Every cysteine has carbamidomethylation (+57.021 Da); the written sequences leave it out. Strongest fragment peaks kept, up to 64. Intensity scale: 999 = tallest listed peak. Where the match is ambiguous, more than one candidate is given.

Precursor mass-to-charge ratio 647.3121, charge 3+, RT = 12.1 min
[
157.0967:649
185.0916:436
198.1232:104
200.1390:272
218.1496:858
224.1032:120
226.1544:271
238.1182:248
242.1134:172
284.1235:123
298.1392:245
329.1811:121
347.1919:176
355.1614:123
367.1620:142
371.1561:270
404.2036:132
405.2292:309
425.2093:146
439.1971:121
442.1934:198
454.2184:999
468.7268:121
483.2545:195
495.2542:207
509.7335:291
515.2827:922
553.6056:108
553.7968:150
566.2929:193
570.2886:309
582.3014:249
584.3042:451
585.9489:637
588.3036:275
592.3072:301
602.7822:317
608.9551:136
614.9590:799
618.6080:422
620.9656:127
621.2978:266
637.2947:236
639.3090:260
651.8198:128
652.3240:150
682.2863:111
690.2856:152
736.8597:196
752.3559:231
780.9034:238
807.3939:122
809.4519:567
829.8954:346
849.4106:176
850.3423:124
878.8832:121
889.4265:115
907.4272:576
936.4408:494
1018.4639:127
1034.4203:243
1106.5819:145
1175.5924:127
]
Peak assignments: [(637.2947, "b6"), (807.3939, "b8"), (298.1392, "b3-H2O")]
Candidates:
  LSDSSFVANLPNGYMPDL (prob. 50%)
  none of these (prob. 50%)

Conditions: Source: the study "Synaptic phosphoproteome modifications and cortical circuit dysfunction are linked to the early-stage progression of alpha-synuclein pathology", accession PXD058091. Material from Mus musculus was analysed. Digestion enzyme: trypsin. The instrument was Orbitrap Fusion Lumos, and the fragmentation method was HCD.